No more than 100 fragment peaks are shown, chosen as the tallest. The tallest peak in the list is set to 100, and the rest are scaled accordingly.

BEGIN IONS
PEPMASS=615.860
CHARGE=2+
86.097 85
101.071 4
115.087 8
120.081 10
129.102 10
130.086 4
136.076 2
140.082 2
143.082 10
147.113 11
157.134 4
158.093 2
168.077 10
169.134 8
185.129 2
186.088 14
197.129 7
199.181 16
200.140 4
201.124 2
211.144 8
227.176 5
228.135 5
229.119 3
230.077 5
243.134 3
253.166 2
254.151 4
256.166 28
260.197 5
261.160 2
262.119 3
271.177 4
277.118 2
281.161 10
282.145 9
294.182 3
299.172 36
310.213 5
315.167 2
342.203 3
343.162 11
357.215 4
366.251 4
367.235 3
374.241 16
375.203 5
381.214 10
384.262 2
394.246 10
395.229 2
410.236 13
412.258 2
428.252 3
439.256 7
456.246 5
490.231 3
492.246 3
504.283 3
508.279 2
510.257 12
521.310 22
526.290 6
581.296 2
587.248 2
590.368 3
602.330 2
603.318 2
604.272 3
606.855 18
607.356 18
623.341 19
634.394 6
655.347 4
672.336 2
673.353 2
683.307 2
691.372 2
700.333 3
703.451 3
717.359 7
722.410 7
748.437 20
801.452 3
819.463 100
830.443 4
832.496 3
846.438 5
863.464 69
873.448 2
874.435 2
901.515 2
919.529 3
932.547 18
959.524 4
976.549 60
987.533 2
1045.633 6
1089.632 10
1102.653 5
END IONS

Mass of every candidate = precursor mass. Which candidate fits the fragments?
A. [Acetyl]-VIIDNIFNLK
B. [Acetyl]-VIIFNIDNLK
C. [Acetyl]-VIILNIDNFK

[Acetyl]-VIIDNIFNLK (A).

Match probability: 99%
Fragment matches:
86.097	immonium L/I
120.081	immonium F
129.102	y1-H2O
130.086	y1-NH3
147.113	y1
200.140	internal-NI-CO
201.124	internal-ID-CO
227.176	a2
228.135	internal-NI
229.119	internal-ID
230.077	internal-DN
260.197	y2
261.160	internal-IF
262.119	internal-FN
342.203	internal-IID
343.162	internal-IDN
357.215	y3-NH3
374.241	y3
375.203	internal-NIF
456.246	internal-IIDN
490.231	internal-DNIF
504.283	y4-NH3
521.310	y4
606.855	parent-H2O²⁺
607.356	parent-H2O²⁺ M+1
634.394	y5
748.437	y6
846.438	y7-NH3
863.464	y7
959.524	y8-NH3
976.549	y8
1089.632	y9